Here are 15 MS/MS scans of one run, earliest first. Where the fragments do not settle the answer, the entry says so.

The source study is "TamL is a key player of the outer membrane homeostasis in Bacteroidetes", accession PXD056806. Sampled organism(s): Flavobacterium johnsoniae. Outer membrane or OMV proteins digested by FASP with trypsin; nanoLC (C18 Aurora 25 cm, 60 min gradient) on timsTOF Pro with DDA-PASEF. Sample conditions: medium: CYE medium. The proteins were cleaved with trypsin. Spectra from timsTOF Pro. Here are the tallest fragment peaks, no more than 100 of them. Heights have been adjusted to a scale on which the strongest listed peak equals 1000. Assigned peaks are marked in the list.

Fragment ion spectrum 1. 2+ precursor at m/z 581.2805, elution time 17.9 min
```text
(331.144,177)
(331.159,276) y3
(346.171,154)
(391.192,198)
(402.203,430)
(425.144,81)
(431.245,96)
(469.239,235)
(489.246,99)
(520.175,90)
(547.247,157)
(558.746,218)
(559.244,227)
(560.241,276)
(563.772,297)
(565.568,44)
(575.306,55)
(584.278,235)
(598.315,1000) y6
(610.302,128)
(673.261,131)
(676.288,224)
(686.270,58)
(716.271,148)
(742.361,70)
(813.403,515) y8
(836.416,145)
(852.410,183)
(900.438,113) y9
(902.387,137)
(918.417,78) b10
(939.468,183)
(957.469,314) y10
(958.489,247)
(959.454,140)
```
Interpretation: GFGSSQPVASN(-nh3)K - likely, 70%

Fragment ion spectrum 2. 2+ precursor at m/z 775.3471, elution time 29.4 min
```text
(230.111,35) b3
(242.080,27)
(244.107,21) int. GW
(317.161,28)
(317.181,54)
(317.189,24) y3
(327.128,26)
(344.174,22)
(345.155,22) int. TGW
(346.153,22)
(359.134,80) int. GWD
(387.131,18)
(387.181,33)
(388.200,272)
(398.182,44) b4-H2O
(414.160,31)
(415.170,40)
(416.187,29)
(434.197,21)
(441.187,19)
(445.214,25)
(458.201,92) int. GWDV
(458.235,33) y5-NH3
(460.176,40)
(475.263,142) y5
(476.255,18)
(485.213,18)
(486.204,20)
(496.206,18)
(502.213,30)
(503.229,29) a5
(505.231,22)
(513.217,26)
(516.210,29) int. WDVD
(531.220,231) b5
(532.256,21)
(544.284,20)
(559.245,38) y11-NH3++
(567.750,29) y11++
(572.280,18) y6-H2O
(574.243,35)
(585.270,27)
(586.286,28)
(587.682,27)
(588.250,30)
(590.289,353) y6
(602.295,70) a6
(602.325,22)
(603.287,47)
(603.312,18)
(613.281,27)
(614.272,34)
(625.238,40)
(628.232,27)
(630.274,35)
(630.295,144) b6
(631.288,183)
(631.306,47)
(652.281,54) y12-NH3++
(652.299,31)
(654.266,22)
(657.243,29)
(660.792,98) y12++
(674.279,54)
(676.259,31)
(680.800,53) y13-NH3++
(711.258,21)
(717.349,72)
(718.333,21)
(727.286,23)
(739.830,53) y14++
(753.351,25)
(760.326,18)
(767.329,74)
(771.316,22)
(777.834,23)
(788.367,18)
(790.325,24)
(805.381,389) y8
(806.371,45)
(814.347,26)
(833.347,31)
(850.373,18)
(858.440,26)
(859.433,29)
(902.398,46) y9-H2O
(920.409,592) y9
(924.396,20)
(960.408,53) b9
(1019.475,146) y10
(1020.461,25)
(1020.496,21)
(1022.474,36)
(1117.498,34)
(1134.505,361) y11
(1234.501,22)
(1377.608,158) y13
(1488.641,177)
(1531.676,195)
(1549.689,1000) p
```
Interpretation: ATGWDVDSQN(deam)GTAAR - confident, 99%
Mass error: -0.5 ppm
Residues the ladder does not order: S8-Q9, G11-T12, A13-R15

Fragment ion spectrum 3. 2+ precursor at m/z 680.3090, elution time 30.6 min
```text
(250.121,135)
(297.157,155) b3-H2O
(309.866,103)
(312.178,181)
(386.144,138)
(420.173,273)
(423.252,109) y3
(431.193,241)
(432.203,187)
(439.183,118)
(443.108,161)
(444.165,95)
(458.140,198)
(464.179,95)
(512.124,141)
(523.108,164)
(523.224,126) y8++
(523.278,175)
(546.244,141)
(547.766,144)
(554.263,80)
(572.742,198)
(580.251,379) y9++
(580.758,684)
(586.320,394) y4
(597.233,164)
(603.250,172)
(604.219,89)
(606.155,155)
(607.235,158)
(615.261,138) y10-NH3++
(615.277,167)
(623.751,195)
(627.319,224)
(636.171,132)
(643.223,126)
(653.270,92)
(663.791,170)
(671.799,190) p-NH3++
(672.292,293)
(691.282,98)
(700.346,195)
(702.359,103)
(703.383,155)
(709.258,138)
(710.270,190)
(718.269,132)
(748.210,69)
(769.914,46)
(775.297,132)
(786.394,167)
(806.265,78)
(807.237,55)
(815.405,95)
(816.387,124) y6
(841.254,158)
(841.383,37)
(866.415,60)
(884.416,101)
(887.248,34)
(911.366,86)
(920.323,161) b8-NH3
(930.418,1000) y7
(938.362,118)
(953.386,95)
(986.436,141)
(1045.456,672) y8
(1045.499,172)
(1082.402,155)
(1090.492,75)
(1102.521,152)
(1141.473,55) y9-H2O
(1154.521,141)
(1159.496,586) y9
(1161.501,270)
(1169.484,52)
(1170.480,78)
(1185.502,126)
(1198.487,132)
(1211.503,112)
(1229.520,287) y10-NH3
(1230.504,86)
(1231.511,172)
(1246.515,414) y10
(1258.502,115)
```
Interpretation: ISNDNDN(deam)YLYK - possible, 60%; alternatively ISNDN(deam)DNYLYK - unlikely, 35%
The fragments leave the site open.
Source protein: Outer membrane receptor for ferrienterochelin and colicins (SAMN05444388_103236, A0A1M5KW87)
Species: Flavobacterium johnsoniae

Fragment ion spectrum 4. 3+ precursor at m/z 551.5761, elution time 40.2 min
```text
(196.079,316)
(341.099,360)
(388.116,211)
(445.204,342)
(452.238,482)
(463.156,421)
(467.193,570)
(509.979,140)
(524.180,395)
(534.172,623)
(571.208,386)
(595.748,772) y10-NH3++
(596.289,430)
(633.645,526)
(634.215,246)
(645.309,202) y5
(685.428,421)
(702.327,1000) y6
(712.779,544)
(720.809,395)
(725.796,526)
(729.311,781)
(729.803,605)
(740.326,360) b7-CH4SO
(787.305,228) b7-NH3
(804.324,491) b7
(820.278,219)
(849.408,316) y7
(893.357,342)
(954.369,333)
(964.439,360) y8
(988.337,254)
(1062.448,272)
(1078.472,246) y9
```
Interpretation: IGQM(ox)ENN(deam)FGDAHFR - likely, 70%; alternatively IGQM(ox)EN(deam)NFGDAHFR - unlikely, 10%
The fragments leave the site open.

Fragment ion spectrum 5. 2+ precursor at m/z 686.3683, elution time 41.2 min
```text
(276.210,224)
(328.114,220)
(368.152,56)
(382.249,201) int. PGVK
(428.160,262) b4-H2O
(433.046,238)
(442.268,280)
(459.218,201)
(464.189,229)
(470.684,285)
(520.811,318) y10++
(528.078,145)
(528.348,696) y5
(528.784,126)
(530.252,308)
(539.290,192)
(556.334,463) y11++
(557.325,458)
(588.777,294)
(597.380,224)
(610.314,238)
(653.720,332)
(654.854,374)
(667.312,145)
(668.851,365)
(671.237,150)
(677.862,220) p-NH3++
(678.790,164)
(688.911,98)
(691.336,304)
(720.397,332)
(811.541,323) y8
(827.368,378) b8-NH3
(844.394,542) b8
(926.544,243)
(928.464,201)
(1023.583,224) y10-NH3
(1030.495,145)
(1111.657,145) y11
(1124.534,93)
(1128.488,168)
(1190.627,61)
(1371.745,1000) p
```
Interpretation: EMANN(deam)GLIPGVKK - unlikely, 30%

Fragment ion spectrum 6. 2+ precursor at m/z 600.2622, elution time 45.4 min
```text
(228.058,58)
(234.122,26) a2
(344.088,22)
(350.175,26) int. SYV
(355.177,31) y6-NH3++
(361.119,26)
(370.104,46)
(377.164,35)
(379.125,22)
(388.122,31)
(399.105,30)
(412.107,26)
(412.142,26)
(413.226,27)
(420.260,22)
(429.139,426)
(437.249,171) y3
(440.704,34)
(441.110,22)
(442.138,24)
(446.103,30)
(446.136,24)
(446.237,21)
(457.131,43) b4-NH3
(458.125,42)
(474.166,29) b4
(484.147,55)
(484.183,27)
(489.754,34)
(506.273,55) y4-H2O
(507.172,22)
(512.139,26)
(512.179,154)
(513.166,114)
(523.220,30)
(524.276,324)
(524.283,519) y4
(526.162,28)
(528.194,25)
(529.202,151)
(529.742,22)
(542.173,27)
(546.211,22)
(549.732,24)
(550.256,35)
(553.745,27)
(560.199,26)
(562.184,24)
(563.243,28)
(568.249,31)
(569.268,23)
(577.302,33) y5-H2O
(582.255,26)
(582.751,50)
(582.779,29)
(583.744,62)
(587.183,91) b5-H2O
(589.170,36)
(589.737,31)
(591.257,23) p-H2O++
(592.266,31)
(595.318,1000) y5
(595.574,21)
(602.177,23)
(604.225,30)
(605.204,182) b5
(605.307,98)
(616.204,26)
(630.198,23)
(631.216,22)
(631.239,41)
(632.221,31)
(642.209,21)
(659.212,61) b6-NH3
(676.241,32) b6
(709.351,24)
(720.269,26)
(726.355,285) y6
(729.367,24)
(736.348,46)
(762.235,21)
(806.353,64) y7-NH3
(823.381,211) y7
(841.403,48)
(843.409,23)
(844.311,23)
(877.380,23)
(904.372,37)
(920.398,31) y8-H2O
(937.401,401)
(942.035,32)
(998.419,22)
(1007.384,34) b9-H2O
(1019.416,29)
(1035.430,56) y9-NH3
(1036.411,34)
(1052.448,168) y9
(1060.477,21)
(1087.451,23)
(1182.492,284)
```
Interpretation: FNDN(-nh3)MASYVR - likely, 75%

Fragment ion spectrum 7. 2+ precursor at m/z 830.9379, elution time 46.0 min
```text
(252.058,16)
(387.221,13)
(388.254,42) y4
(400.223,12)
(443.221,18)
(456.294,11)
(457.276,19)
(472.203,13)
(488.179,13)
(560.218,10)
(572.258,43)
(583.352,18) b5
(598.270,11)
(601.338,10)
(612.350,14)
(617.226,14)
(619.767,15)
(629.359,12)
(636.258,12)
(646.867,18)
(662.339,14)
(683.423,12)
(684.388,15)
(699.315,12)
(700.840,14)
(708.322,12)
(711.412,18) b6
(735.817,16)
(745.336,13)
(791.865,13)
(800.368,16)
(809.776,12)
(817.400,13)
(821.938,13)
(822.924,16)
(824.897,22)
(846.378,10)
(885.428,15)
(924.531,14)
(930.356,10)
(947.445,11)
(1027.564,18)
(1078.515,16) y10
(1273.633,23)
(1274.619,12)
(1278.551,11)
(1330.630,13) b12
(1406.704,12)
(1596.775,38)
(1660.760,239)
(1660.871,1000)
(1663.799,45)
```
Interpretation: VRDIVQGQFDN(deam)GLAK - possible, 55%

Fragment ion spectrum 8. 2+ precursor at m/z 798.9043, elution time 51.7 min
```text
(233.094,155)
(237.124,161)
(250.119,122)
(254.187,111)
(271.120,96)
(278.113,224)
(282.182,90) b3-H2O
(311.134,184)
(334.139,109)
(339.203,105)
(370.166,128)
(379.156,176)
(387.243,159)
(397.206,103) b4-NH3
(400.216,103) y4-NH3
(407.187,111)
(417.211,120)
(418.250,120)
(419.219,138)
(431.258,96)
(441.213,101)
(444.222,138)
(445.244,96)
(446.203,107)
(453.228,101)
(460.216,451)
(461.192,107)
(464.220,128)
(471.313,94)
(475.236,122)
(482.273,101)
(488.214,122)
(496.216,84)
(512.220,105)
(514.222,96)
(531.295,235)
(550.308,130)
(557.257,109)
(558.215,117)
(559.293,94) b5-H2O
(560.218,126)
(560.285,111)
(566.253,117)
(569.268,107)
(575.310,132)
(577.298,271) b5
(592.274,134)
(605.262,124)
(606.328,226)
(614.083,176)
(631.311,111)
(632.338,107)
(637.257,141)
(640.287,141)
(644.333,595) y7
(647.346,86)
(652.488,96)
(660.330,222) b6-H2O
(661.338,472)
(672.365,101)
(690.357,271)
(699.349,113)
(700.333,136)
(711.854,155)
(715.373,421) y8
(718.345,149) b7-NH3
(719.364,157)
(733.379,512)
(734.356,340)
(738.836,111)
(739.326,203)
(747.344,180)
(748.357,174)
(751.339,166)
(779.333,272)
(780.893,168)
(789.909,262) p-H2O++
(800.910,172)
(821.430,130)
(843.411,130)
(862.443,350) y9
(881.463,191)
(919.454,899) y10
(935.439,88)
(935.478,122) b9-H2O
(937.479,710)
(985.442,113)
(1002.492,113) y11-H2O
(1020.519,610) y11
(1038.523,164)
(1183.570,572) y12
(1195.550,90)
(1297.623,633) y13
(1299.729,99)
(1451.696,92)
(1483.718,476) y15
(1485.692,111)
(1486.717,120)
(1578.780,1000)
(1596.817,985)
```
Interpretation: ISVNYTGFAGT(-h2o)SQAAK - unlikely, 25%; alternatively ISVNYTGFAGTS(-h2o)QAAK - unlikely, 15%
The fragments leave the site open.

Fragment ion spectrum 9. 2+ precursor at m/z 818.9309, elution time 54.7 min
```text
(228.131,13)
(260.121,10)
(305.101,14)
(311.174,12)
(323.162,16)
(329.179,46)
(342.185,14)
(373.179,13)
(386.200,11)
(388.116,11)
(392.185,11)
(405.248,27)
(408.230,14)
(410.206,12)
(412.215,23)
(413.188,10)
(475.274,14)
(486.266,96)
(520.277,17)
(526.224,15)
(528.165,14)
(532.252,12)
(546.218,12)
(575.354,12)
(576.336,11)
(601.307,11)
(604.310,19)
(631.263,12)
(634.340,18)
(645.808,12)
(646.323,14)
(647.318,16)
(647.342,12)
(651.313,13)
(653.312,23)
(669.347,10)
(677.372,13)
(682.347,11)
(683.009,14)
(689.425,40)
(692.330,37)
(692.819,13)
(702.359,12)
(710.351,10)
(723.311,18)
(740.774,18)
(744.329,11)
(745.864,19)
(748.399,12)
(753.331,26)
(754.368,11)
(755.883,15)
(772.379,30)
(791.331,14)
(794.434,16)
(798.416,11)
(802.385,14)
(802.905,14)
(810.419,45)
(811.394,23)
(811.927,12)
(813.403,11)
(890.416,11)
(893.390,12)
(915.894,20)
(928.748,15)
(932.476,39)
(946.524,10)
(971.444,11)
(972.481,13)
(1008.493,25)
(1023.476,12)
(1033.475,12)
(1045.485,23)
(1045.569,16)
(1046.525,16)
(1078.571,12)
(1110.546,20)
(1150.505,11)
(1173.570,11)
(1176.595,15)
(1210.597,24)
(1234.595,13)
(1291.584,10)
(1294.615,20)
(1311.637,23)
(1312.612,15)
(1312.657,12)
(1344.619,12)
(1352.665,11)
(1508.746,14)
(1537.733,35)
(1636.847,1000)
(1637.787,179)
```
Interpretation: not identified

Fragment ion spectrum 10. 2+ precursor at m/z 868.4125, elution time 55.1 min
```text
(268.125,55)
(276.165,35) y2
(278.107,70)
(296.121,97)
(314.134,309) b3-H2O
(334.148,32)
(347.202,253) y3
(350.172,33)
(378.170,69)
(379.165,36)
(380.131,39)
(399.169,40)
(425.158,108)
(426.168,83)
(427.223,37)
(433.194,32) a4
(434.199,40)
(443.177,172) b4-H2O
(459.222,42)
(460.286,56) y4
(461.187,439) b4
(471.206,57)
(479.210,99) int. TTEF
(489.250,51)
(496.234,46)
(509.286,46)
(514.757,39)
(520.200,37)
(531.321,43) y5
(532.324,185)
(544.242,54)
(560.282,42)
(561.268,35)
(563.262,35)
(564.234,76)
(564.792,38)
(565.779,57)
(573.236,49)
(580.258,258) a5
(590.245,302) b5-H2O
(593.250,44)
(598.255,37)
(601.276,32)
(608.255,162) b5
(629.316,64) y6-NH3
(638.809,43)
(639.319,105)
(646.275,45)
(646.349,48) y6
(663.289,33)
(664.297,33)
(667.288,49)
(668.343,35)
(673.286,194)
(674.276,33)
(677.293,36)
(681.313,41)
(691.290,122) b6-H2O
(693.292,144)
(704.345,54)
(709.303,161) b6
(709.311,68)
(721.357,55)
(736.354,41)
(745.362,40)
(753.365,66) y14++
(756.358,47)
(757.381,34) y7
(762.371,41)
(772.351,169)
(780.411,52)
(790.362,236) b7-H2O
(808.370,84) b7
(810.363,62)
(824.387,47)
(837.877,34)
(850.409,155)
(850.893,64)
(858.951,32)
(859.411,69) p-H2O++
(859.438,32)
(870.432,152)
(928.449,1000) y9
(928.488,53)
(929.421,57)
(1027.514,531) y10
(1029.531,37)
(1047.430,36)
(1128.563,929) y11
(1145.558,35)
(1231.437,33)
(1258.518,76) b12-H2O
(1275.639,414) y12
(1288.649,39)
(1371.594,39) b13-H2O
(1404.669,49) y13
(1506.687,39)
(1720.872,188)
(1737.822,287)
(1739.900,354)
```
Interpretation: ETTEFTVNGQ(-nh3)DALATR - possible, 45%; alternatively ETTEFTVN(-nh3)GQDALATR - unlikely, 30%
The fragments leave the site open.

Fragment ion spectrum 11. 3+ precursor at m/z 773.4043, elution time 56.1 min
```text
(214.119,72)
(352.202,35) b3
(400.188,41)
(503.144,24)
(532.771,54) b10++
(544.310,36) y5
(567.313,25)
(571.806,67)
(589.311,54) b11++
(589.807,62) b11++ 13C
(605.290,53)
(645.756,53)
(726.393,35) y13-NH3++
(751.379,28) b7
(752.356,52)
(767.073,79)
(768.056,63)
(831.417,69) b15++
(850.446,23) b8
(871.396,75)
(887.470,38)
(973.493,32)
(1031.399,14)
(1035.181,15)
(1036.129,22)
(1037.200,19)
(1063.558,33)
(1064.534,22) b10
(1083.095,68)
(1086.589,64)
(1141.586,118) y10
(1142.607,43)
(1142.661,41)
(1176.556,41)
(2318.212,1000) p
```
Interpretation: HITVNGEVVN(deam)IPSYHLKPGDK - possible, 50%; alternatively HITVN(deam)GEVVNIPSYHLKPGDK - unlikely, 30%
The fragments leave the site open.

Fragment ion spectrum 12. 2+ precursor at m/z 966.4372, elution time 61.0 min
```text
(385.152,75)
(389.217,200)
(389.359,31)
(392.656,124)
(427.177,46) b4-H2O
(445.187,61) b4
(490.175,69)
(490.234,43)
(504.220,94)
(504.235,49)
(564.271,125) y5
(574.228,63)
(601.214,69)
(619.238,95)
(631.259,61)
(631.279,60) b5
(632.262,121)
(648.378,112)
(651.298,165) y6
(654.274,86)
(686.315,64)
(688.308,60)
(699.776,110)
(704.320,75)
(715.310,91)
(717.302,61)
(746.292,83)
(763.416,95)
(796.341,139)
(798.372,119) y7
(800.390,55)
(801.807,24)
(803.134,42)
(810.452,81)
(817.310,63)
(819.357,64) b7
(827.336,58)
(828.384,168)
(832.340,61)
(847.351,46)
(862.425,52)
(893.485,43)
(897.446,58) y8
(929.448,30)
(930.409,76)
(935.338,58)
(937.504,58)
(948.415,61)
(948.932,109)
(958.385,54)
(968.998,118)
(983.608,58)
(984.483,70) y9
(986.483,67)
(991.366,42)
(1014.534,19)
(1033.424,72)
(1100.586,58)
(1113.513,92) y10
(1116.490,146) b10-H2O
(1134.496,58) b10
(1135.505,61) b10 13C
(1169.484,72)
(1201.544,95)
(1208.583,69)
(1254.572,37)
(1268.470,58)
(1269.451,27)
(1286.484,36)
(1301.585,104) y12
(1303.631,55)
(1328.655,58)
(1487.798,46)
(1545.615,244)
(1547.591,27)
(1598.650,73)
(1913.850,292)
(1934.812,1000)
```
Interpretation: ISDEWTSQ(deam)SVFSSTSNR - confident, 99%
Mass error: +2.8 ppm
Source protein: Iron complex outermembrane recepter protein (SAMN05444388_11291, A0A1M5TY00)
Species: Flavobacterium johnsoniae
Residues the ladder does not order: I1-E4, T6-S7, S13-R17

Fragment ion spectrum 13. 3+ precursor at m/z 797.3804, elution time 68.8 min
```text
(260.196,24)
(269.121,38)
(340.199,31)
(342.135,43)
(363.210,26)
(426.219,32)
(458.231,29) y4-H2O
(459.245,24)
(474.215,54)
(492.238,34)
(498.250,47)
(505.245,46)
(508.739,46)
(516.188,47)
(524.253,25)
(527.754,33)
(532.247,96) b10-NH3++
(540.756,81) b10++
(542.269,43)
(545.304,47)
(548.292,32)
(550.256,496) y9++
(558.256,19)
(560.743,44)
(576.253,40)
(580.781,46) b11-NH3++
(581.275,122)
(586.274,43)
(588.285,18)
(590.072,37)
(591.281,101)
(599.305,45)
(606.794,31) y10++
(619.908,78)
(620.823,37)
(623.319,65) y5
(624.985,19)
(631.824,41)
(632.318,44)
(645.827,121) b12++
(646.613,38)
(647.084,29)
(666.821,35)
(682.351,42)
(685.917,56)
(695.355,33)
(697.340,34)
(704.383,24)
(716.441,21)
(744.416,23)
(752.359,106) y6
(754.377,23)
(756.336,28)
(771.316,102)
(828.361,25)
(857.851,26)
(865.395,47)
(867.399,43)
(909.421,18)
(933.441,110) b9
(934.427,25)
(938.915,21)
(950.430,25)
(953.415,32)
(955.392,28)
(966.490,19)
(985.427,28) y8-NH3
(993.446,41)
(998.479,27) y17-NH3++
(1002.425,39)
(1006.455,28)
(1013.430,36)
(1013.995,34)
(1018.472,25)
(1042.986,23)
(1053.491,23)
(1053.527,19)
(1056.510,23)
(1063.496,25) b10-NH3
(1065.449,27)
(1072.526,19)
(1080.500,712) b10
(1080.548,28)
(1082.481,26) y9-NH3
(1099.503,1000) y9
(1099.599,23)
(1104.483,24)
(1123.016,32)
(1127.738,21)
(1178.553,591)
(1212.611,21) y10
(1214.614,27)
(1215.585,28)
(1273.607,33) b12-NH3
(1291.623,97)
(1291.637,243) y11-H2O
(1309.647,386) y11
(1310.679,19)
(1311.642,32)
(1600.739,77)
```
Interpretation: GFTANKNEAFPIPYSEFNNTK selected as M+1 - likely, 75%

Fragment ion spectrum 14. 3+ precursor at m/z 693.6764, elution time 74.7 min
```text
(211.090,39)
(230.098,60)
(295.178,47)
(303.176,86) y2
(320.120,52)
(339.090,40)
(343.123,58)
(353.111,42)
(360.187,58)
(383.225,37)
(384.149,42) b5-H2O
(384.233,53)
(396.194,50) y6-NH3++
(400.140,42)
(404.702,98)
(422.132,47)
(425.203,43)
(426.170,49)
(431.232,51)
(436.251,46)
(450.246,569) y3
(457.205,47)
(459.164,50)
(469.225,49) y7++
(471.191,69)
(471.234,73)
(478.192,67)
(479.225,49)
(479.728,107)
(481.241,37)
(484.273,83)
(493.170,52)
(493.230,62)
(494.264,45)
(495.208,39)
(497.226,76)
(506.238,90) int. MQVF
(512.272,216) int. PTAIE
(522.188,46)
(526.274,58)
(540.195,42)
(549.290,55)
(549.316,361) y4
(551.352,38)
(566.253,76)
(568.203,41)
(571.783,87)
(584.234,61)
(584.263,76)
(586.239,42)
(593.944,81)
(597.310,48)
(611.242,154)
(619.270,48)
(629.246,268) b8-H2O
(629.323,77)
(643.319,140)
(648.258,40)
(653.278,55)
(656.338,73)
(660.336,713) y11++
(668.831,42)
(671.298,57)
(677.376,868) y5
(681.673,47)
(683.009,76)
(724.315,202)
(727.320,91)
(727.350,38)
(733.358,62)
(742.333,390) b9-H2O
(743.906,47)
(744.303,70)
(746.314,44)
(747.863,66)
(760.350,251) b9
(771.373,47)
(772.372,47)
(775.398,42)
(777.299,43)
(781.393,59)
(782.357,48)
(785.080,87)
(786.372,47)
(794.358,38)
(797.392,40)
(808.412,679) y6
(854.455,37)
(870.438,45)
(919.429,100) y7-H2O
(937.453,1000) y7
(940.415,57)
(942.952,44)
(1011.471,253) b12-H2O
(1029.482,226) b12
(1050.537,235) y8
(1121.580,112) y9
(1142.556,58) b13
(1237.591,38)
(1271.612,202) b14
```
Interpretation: ASAGDGSTIPTAIEMQVFQR - probable, 90%
Mass error: -1.4 ppm
Source protein: Iron complex outermembrane recepter protein (SAMN05444388_11214, A0A1M5TRN1)
Species: Flavobacterium johnsoniae
Residues the ladder does not order: A1-I9, P10-T11, Q19-R20

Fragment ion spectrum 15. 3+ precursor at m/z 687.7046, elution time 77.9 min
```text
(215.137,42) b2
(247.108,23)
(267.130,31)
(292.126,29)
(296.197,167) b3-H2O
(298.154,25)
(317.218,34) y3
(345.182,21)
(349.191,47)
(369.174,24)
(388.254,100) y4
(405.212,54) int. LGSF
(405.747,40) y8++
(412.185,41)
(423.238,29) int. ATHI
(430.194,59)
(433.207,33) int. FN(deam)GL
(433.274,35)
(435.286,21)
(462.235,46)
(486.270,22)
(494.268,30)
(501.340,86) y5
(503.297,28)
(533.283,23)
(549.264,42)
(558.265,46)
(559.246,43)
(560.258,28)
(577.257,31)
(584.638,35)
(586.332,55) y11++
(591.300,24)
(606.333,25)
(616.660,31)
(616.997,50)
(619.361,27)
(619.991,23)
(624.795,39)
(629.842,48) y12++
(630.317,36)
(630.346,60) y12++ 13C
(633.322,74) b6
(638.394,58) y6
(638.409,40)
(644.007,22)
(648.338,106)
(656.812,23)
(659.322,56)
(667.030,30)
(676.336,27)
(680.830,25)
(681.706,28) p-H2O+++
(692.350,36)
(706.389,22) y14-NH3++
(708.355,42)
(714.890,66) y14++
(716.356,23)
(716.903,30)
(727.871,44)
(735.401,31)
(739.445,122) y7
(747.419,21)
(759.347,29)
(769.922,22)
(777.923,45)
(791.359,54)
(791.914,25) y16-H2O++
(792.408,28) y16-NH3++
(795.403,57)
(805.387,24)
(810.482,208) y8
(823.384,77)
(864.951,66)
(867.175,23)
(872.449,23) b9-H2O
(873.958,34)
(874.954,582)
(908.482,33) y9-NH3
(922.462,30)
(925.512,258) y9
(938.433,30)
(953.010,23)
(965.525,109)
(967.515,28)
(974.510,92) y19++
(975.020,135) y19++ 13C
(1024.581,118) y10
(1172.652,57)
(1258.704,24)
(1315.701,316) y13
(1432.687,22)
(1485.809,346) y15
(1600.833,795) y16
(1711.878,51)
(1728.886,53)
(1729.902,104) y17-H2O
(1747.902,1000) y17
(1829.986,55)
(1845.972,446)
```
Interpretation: ITVFN(deam)GLGSFVDATHIAVAK - confident, 99%
Mass error: -1.1 ppm
Residues the ladder does not order: V18-K20